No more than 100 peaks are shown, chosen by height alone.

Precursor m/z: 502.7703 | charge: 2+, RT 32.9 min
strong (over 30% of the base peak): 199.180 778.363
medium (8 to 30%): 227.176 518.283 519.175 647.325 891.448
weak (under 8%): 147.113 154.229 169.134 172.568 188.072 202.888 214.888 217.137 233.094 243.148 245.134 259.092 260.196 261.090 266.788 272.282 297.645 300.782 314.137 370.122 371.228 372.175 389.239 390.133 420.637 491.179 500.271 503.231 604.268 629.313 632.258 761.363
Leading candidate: LLMEEELK
Assignment confidence: near certain, 99%
PTMs: none | Molecular formula: C44H77N9O15S | Matched intensity: 90% | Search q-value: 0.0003 | Residues the ladder does not order: none
Peaks accounted for: y1 = 147.113, a2 = 199.180, LM-CO internal = 217.137, b2 = 227.176, ME-CO internal = 233.094, LM internal = 245.134, EE internal = 259.092, y2 = 260.196, ME internal = 261.090, y3-H2O = 371.228, EEL internal = 372.175, y3 = 389.239, MEE internal = 390.133, y4-H2O = 500.271, y4 = 518.283, MEEE internal = 519.175, y5-H2O = 629.313, y5 = 647.325, y6 = 778.363, y7 = 891.448

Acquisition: The sample analysed here came from Arabidopsis thaliana. The sample: material: cell suspension culture; extract: GSrhino affinity purification, on-bead digest. For digestion, trypsin was used. Mass spectrometer: Q Exactive.